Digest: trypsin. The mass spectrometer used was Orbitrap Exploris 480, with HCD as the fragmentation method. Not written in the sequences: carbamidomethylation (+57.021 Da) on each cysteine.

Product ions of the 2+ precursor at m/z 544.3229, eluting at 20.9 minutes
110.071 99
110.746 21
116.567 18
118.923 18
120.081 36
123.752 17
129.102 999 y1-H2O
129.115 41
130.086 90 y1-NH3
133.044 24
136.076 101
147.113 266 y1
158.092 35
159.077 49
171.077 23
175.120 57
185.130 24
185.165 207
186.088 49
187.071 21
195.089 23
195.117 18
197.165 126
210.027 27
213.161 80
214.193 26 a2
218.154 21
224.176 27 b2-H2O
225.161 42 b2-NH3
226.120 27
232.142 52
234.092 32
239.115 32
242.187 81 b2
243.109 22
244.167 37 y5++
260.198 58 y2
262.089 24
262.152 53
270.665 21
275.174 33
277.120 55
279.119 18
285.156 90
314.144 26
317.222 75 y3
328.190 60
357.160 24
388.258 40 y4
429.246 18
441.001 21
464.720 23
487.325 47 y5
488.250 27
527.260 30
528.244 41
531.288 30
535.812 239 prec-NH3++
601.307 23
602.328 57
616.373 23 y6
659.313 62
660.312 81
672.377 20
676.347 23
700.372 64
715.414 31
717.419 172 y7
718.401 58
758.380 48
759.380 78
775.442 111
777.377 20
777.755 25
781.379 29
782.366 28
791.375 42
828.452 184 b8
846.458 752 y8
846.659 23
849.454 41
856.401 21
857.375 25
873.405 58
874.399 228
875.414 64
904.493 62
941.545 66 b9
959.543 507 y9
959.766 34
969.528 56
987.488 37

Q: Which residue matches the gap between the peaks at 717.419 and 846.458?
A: The peaks are 129.039 apart, matching glutamate (E) with residue mass 129.043.

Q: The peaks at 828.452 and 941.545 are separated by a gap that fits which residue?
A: Gap of 113.093 observed, consistent with residue mass 113.084 for leucine or isoleucine (L/I).

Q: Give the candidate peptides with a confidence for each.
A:
1) KIETEVAGLK - firm